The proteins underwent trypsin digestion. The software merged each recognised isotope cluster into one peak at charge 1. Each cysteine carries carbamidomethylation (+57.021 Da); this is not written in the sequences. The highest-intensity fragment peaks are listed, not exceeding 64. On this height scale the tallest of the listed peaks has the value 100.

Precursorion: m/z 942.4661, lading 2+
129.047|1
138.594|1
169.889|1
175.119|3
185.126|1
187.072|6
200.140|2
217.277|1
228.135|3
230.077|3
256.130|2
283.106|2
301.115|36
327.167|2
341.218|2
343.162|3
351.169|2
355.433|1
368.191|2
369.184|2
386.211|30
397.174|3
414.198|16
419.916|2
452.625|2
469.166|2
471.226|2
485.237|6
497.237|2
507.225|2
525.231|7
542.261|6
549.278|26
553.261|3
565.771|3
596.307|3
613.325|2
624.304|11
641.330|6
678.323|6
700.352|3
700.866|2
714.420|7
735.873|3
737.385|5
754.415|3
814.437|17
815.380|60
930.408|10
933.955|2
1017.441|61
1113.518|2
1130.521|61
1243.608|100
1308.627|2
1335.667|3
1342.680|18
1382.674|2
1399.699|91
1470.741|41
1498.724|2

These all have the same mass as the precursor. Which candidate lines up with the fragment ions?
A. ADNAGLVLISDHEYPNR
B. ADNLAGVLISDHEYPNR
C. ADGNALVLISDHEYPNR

B, sequence ADNLAGVLISDHEYPNR. b and y ion matches: 18 for A, 24 for B and 17 for C.

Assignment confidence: 99%
Peak labels: 1243.608 [y10] | 1399.699 [y12] | 1130.521 [y9] | 1017.441 [y8] | 815.380 [y6] | 1470.741 [y13] | 301.115 [b3] | 386.211 [y3] | 549.278 [y4] | 1342.680 [y11] | 414.198 [b4] | 624.304 [b7-NH3] | 930.408 [y7] | 525.231 [b6-NH3] | 641.330 [b7] | 187.072 [b2] | 678.323 [y5] | 485.237 [b5] | 542.261 [b6] | 737.385 [b8-NH3] | 397.174 [b4-NH3] | 735.873 [y13++] | 228.135 [internal-NL] | 175.119 [y1] | 700.352 [y12++] | 343.162 [internal-DNL] | 1335.667 [b13] | 565.771 [y9++] | 754.415 [b8] | 230.077 [internal-DN] | 200.140 [internal-NL-CO] | 341.218 [internal-LAGV] | 1498.724 [b14] | 469.166 [internal-SDHE] | 369.184 [y3-NH3] | 283.106 [b3-H2O] | 1382.674 [y12-NH3] | 933.955 [parent-NH3++]